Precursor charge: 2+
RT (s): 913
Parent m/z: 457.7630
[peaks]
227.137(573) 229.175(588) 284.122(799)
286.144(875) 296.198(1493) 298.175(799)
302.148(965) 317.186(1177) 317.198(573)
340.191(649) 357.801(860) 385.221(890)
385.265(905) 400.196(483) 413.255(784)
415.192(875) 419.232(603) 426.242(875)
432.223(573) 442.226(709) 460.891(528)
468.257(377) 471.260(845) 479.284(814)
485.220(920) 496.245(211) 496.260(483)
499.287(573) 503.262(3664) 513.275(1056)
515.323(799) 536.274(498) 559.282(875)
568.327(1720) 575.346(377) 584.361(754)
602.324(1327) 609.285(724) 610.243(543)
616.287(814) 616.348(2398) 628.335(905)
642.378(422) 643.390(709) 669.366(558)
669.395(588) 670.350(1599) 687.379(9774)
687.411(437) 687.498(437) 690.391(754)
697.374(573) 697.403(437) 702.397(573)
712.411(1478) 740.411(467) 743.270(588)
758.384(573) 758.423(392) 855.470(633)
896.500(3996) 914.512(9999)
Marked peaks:
914.512: precursor
712.411: a8
513.275: b5
385.221: y4-NH3
515.323: y5
643.390: y7
669.366: b7
400.196: b4
740.411: b8
758.423: y8
496.245: b5-NH3
Proposed sequence: RDAGLVGAR (probable)
Chemical formula: C37H67N15O12; Precursor error: +2.3 ppm; Cleavages seen: 6 of 8; Neutral mass: 913.511 Da; Stretches of unproven order: A3-G4, V6-G7
Likely also present: VKALADAAR (2+), giving y4 432.223, y5 503.262, b7 669.395, y7 687.379

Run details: The origin of the sample is Caulobacter vibrioides NA1000. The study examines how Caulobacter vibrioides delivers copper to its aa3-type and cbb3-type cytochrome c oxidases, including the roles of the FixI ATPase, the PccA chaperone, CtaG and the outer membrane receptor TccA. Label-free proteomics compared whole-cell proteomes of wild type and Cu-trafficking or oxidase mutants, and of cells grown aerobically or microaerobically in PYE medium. Proteins were proteolysed with trypsin. Acquisition was done on timsTOF Pro.